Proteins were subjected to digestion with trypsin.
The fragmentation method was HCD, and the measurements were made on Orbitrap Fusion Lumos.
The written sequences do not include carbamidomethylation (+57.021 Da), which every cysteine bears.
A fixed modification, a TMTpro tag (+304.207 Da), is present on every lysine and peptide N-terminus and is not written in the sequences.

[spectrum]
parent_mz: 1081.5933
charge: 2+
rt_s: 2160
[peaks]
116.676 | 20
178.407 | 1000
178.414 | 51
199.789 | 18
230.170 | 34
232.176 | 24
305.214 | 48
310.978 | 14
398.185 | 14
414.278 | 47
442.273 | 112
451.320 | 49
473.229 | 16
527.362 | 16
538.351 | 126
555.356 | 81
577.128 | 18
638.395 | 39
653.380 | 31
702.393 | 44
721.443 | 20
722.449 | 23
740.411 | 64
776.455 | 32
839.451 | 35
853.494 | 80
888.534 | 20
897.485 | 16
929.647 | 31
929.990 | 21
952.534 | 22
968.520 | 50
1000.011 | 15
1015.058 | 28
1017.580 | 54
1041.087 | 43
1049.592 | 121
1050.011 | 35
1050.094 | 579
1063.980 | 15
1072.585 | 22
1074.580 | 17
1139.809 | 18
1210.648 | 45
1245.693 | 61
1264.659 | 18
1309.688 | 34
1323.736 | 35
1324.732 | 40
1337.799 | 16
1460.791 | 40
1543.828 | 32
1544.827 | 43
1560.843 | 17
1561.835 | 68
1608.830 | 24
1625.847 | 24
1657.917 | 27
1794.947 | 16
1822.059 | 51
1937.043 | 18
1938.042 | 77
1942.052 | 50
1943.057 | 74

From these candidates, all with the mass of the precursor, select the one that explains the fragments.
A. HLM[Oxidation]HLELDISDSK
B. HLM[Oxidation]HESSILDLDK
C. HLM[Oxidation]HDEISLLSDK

A, that is, HLM[Oxidation]HLELDISDSK. The b and y ion matches total 15 for A, 7 for B and 8 for C.

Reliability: 99%
Fragment ions:
- 538.351: y2+
- 1049.592: p-CH4SO++
- 442.273: b1+
- 555.356: b2+
- 853.494: y5+
- 740.411: y4+
- 1245.693: b8-CH4SO+
- 1017.580: b6-CH4SO+
- 968.520: y6+
- 451.320: y1+
- 305.214: cleaved tag
- 414.278: a1+
- 1210.648: y8+
- 702.393: b3+
- 1544.827: y11-CH4SO+ iso1
- 1324.732: y9+ iso1
- 1460.791: y10+
- 638.395: b3-CH4SO+
- 839.451: b4+
- 1323.736: y9+
- 1309.688: b8+
- 1543.828: y11-CH4SO+
- 653.380: y3+
- 952.534: b5+
- 1072.585: p-H2O++
- 888.534: b5-CH4SO+
- 1560.843: b11-CH4SO+
- 527.362: a2+
- 398.185: int LM[Oxidation]H